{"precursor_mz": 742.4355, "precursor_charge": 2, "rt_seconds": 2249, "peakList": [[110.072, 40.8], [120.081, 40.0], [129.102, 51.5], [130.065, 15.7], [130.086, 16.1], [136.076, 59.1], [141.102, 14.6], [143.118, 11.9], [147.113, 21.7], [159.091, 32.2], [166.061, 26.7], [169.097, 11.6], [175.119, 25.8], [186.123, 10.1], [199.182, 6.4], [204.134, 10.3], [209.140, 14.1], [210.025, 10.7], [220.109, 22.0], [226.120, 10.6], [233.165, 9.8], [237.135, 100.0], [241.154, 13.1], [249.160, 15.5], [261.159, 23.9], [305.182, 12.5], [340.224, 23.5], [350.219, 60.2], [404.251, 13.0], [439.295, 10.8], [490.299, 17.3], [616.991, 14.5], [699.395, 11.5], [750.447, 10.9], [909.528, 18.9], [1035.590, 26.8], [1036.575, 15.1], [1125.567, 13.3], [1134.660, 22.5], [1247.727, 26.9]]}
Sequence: VHLVGIDIFTGK(cam)K (more likely than not)
Neutral mass: 1482.856 Da
Peak identities:
ion	m/z
imm H	110.072
imm F	120.081
y1-H2O	129.102
y1-NH3	130.086
y1	147.113
a2	209.140
internal-IF-CO	233.165
b2	237.135
internal-IF	261.159
b3	350.219
y4	490.299
y6	750.447
y9	1035.590
y10	1134.660
y11	1247.727

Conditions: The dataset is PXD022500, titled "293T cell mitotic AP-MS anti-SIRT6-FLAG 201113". The analysed material came from Homo sapiens. The sample: strain: HEK293T; material: cells; treatment: paclitaxel (mitotic arrest); time: mitosis; medium: DMEM with 10% fetal bovine serum; extract: anti-FLAG immunoprecipitation, in-gel digest. Proteolytic enzyme: trypsin. The mass spectrometer used was Q Exactive HF, with HCD as the fragmentation method.